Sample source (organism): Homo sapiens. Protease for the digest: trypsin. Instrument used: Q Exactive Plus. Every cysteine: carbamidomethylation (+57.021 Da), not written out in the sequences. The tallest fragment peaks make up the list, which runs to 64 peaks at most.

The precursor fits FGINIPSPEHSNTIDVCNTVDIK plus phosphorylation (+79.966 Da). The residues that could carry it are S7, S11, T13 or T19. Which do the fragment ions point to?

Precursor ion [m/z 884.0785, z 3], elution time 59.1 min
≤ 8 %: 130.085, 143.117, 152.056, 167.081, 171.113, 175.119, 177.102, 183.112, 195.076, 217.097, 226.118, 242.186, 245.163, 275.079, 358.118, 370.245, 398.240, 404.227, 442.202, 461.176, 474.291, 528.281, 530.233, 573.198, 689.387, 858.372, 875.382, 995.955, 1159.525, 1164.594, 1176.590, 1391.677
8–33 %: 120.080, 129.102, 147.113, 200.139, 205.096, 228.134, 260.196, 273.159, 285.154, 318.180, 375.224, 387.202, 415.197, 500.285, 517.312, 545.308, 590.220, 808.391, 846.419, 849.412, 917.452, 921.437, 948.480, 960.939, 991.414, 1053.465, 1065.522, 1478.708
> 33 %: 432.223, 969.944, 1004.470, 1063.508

The site is S7: FGINIPS[Phospho]PEHSNTIDVCNTVDIK. The modification must be on S7, not on S11, to fit y14^2+ at 808.391, y16^2+ at 921.437 and y13 at 1478.708. Take y14^2+ at 808.391, y16^2+ at 921.437 and y13 at 1478.708: this evidence fits S7 and not T13. A modification at S7 accounts for y14^2+ at 808.391, y8 at 948.480 and y9 at 1063.508, whereas one at T19 does not.

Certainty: confident, 99%
Fragment ions: 120.080 [imm F]; 129.102 [y1-18]; 130.085 [y1-17]; 143.117 [int GI-28]; 147.113 [y1]; 171.113 [int GI]; 177.102 [a2]; 200.139 [int IN-28]; 205.096 [b2]; 228.134 [int IN]; 242.186 [y2-18]; 260.196 [y2]; 275.079 [int CN]; 285.154 [int GIN]; 318.180 [b3]; 375.224 [y3]; 398.240 [int GINI]; 404.227 [a4]; 415.197 [b4-17]; 432.223 [b4]; 474.291 [y4]; 517.312 [a5]; 528.281 [b5-17]; 545.308 [b5]; 689.387 [y6]; 808.391 [y14^2+]; 849.412 [y7]; 921.437 [y16^2+]; 948.480 [y8]; 1004.470 [y18-98^2+]; 1053.465 [y18^2+]; 1063.508 [y9]; 1176.590 [y10]; 1391.677 [y12]; 1478.708 [y13]